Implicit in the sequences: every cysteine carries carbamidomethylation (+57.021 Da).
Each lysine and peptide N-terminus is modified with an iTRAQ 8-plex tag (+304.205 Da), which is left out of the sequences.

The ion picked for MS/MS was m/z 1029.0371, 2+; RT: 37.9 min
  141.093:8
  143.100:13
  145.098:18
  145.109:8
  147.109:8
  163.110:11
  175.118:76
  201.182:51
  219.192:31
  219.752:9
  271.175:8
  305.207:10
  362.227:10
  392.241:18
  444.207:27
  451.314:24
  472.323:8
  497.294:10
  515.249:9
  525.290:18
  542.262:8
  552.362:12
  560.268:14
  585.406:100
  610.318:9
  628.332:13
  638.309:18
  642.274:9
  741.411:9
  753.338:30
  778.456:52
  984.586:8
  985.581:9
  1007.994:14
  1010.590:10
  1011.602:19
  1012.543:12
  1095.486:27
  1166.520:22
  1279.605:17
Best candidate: SMDDLNDALPETK
ID confidence: 0.99
PTMs: only the fixed ones
Molecular formula: C73[13C]14H145N21[15N]2O31S
Mass error: -0.6 ppm
Backbone bonds with an ion: 8 of 12
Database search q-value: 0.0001
From protein: Eukaryotic translation initiation factor 2 subunit 2 (C7M84_001267, A0A3R7MF11)
Position in protein: 79-91
Protein's organism: Penaeus vannamei
Precursor neutral mass: 2056.060 Da
Residues the ladder does not order: M2-D3, L5-D7, P10-E11
Fragment annotation:
y4: 778.456
b4: 753.338
b7: 1095.486
y1: 451.314
b8: 1166.520
b3: 638.309
b1: 392.241
b9: 1279.605
y2: 552.362
a3: 610.318

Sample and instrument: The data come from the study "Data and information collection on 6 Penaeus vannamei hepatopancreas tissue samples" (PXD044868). Sample source (organism): Penaeus vannamei. Recorded for this sample: material: hepatopancreas; treatment: white spot syndrome virus infection; time: 12 h post infection. Proteins were subjected to digestion with trypsin. The mass spectrometer used for acquisition was Q Exactive HF.